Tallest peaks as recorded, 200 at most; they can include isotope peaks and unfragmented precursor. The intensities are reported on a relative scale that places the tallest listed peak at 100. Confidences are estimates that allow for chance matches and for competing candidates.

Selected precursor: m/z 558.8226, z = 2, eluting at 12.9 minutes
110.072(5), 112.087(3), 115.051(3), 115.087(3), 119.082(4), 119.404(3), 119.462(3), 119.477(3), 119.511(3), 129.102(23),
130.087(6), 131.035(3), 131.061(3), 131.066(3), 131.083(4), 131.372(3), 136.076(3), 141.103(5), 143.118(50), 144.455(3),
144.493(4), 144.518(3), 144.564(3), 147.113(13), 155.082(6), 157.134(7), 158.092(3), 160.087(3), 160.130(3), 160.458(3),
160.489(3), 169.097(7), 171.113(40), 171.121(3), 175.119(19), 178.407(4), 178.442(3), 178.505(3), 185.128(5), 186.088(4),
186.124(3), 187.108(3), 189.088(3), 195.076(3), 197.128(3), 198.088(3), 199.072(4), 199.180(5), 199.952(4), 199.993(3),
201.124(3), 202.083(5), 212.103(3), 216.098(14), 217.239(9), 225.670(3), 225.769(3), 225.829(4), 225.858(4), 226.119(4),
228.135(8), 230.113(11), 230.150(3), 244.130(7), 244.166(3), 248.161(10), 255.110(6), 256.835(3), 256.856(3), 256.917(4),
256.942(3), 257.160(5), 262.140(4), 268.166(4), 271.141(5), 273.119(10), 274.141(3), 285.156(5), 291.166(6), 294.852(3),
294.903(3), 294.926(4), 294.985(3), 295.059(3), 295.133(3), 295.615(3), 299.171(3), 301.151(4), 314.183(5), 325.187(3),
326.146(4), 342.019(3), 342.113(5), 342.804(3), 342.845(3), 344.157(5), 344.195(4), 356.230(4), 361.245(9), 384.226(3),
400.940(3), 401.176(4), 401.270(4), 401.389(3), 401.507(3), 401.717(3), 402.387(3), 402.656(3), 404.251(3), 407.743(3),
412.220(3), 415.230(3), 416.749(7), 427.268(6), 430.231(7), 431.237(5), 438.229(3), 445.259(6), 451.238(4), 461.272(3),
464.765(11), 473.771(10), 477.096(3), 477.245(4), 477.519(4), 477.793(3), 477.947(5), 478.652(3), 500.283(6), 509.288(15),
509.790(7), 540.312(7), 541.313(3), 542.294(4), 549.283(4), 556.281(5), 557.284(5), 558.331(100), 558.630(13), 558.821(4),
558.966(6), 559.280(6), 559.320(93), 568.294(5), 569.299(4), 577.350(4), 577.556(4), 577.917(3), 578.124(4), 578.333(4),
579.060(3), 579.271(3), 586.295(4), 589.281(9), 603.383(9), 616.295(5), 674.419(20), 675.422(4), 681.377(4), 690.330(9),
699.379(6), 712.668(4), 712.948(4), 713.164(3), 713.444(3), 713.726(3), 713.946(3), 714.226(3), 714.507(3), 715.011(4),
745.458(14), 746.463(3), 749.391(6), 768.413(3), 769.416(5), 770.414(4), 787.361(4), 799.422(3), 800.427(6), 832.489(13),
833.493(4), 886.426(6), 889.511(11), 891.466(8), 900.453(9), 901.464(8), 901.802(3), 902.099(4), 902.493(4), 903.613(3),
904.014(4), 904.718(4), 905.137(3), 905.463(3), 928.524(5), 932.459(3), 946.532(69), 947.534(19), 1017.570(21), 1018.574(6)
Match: VAGGSAAK(gg)LTK, 99%
PTMs: a diglycine remnant of ubiquitin on K8 | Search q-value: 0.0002 | Organism: Phaffia rhodozyma | Order taken from the database: none
What each peak is: 115.051 int GG, 129.102 y1-H2O+, 130.087 y1-NH3+, 143.118 a2+, 147.113 y1+, 171.113 b2+, 186.088 int AGG, 198.088 int GSA-H2O, 202.083 int GGS, 212.103 int SAA-H2O, 216.098 int GSA, 228.135 b3+, 230.113 int SAA, 230.150 y2-H2O+, 248.161 y2+, 257.160 a4+, 273.119 int AGGS, 285.156 b4+, 314.183 int AK(gg), 356.230 int K(gg)L, 361.245 y3+, 407.743 y7-H2O++, 416.749 y7++, 427.268 int AK(gg)L, 445.259 y8++, 464.765 y9-H2O++, 473.771 y9++, 500.283 y10-H2O++, 509.288 y10++, 509.790 y10++ isotope, 558.821 precursor++, 603.383 y4+, 674.419 y5+, 675.422 y5+ isotope, 745.458 y6+, 746.463 y6+ isotope, 832.489 y7+, 833.493 y7+ isotope, 889.511 y8+, 928.524 y9-H2O+, 946.532 y9+, 947.534 y9+ isotope, 1017.570 y10+, 1018.574 y10+ isotope

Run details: Species sampled: Phaffia rhodozyma. Digested with trypsin. Instrument: Q Exactive HF-X (fragmentation by HCD).